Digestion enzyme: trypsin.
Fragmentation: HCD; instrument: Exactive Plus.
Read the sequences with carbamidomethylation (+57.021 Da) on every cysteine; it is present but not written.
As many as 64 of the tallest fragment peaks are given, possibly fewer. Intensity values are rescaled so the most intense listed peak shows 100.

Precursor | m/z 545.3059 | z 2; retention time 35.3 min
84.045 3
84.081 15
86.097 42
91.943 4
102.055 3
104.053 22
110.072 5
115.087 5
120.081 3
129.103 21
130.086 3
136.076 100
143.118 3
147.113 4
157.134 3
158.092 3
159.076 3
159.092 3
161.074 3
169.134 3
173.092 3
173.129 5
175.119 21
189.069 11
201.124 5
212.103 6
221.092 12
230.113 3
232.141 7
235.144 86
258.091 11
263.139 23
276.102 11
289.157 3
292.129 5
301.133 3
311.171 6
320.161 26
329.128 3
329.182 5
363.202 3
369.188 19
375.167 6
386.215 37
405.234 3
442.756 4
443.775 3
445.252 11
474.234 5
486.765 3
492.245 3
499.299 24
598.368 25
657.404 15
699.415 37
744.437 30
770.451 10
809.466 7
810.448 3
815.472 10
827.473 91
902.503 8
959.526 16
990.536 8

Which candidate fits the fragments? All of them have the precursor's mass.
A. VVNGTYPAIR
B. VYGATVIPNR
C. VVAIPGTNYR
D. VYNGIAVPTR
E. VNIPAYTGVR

B, i.e. VYGATVIPNR. Compare the matched b and y ions: 2 for A, 11 for B, 2 for C, 4 for D and 2 for E.

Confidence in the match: 99%
Labelled peaks: imm Y = 136.076, y8 = 827.473, a2 = 235.144, imm L/I = 86.097, y6 = 699.415, y3 = 386.215, b3 = 320.161, y5 = 598.368, y4 = 499.299, b2 = 263.139, y1 = 175.119, y3-NH3 = 369.188, internal YG = 221.092, y7 = 770.451, y9 = 990.536, y8-H2O = 809.466, internal PN = 212.103, internal YGA = 292.129, b5-H2O = 474.234, internal GATV = 329.182, internal TV = 201.124, internal TV-CO = 173.129, y8-NH3 = 810.448, y1-NH3 = 158.092, internal GAT = 230.113, y8-H2O++ = 405.234, b5 = 492.245, internal AT = 173.092, y9-H2O++ = 486.765
Probably co-isolated: MGSASIVNVGR (2+), giving b2 = 189.069, y2 = 232.141, b3 = 276.102, y4 = 445.252, y6 = 657.404, y7 = 744.437, y8 = 815.472, y9 = 902.503, y10 = 959.526